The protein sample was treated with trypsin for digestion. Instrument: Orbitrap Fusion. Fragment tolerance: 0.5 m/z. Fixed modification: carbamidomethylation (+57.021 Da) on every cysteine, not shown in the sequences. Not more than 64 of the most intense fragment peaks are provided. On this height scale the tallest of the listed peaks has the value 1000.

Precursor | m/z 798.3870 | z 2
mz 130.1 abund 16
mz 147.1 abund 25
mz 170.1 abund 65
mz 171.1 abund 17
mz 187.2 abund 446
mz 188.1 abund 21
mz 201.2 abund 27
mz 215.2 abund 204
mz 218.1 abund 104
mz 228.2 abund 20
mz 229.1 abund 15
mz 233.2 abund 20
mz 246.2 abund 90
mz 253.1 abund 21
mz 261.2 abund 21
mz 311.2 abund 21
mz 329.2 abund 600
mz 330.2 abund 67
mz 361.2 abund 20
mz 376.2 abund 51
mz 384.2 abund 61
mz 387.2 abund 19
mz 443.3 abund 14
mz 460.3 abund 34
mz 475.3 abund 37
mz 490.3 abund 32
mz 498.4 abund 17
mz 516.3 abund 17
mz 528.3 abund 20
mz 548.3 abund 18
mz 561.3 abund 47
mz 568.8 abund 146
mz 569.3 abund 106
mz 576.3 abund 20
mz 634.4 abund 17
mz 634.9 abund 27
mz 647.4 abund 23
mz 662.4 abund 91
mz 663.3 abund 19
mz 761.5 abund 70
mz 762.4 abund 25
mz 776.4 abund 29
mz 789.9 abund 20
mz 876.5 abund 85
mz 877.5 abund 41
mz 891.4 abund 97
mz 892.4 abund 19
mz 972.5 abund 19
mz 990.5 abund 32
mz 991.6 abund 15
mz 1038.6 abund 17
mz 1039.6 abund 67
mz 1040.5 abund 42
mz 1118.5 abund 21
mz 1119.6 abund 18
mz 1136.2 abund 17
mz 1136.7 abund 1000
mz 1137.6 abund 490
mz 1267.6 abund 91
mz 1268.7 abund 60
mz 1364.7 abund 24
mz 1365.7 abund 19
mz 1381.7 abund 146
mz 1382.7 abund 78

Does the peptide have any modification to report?
None to report.

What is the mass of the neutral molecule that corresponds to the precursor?
1594.759 Da [(m/z − 1.00728) × 2].

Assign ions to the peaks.
y1 (147.1), a2 (187.2), b2 (215.2), y2-H2O (228.2), y2 (246.2), b3-H2O (311.2), b3 (329.2), y3 (361.2), b4-NH3 (443.3), b4 (460.3), y4 (490.3), y5 (561.3), y10^2 (568.8), y6 (662.4), y6 M+1 (663.3), y7 (761.5), y7 M+1 (762.4), y8 (876.5), y8 M+1 (877.5), y9 (1039.6), y9 M+1 (1040.5), y10-H2O (1118.5), y10 (1136.7), y10 M+1 (1137.6), y11 (1267.6), y11 M+1 (1268.7), y12-NH3 (1364.7), y12-NH3 M+1 (1365.7), y12 (1381.7), y12 M+1 (1382.7)

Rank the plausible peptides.
TINMPYDVTAEDVK (confident, 99%)

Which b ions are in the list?
b2, b3 and b4.

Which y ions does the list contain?
y1, y2, y3, y4, y5, y6, y7, y8, y9, y10, y11 and y12.

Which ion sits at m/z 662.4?
At m/z 662.4: y6, corresponding to the last 6 residues (TAEDVK), charge 1+.

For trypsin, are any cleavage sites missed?
Missed cleavages: none.